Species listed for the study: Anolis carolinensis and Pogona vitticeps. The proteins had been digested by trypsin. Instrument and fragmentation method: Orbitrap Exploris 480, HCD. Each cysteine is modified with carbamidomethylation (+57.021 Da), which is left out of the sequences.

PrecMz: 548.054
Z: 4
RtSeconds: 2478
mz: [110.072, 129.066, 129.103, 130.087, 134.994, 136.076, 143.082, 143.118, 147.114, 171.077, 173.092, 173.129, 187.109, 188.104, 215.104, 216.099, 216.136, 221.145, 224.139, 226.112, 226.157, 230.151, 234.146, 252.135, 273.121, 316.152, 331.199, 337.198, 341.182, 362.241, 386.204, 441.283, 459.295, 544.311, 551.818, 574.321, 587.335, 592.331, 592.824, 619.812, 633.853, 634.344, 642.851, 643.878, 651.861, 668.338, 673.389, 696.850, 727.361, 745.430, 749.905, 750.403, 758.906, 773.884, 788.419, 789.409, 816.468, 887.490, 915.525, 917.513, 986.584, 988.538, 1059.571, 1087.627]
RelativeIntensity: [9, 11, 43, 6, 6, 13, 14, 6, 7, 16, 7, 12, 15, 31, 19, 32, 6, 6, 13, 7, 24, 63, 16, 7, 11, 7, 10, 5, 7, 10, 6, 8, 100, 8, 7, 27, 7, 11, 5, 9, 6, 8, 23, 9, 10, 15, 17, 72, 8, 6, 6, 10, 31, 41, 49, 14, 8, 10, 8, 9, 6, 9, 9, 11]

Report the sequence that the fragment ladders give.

The precursor, m/z 548.054 with charge state 4+, has neutral mass 2188.187 Da.

y ions in order from the C-terminus, measured from water plus a proton (19.018):
y1 147.114: +128.096 = K
y2 234.146: +87.032 = S
y3 362.241: +128.095 = K
y4 459.295: +97.054 = P
y5 574.321: +115.026 = D
y6 673.389: +99.068 = V
y7 788.419: +115.030 = D
y8 887.490: +99.071 = V
y9 988.538: +101.048 = T
y10 1059.571: +71.033 = A
Step from the final y ion to the whole peptide (MH+): 1129.62 = a stretch of undetermined residues

b ladder from the N-terminus, baseline proton = 1.007:
b2 216.099: +215.092 = a gap that could be N + T, or Q + S
b3 273.121: +57.022 = G
b4 386.204: +113.083 = L/I

From b 386.204, y 1059.571 and the neutral mass: 744.43 = a stretch of undetermined residues

Combined: [gap 215.092]GL[gap 744.43]ATVDVDPKSK. These steps give only the mass of each gap. Each L may be isoleucine.

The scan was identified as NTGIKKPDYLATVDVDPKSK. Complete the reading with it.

- NT: calculated 215.091, observed 215.092
- KKPDYL: calculated 744.417, observed 744.43
Peptide mass: 2188.174 Da (calculated).

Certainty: near certain
Marked peaks:
m/z 459.295: y4
m/z 230.151: y4 2+
m/z 788.419: y7
m/z 129.103: y1-H2O
m/z 216.099: b2
m/z 188.104: a2
m/z 758.906: b14 2+
m/z 574.321: y5
m/z 226.157: int KP
m/z 642.851: b12-H2O 2+
m/z 215.104: int VD
m/z 673.389: y6
m/z 234.146: y2
m/z 187.109: int VD-CO
m/z 136.076: immonium Y
m/z 273.121: b3
m/z 592.331: b11-H2O 2+
m/z 887.490: y8
m/z 362.241: y3
m/z 651.861: b12 2+
m/z 750.403: b14-NH3 2+
m/z 1059.571: y10
m/z 988.538: y9
m/z 441.283: y4-H2O
m/z 341.182: int KPD
m/z 316.152: int TVD
m/z 173.092: int AT
m/z 147.114: y1
m/z 130.087: y1-NH3
m/z 386.204: b4
m/z 216.136: y2-H2O
m/z 749.905: b14-H2O 2+
m/z 221.145: y4-H2O 2+
m/z 337.198: y6 2+
m/z 592.824: b11-NH3 2+